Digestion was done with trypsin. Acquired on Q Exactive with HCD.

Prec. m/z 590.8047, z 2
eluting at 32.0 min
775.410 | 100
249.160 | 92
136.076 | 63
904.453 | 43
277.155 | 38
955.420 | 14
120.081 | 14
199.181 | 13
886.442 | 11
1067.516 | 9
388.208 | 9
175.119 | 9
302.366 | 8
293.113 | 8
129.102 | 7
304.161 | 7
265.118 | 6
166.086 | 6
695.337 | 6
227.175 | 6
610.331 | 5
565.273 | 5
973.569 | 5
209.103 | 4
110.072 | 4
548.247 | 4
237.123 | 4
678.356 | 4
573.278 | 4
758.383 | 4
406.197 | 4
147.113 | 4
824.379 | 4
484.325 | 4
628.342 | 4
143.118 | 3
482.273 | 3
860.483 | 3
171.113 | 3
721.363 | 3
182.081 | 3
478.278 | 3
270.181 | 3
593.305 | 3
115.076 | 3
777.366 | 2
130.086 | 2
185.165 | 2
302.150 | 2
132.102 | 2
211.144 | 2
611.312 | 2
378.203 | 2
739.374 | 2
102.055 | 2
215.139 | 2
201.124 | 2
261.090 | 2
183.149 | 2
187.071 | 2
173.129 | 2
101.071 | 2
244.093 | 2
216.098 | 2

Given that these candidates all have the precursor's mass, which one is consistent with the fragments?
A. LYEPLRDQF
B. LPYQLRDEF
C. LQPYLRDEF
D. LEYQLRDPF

Candidate A. b and y ion matches: 9 for A, 3 for B, 2 for C and 5 for D.

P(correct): 99%
Peaks accounted for: 775.410 [y6], 249.160 [a2], 136.076 [immonium Y], 904.453 [y7], 277.155 [b2], 120.081 [immonium F], 886.442 [y7-H2O], 1067.516 [y8], 388.208 [y6^2], 293.113 [int(YE)], 265.118 [int(YE-CO)], 166.086 [y1], 610.331 [int(PLRDQ)], 565.273 [y4], 548.247 [y4-NH3], 678.356 [y5], 758.383 [y6-NH3], 406.197 [b3], 482.273 [int(PLRD)], 211.144 [int(PL)], 378.203 [a3], 102.055 [immonium E], 183.149 [int(PL-CO)], 101.071 [immonium Q], 244.093 [int(DQ)], 216.098 [int(DQ-CO)]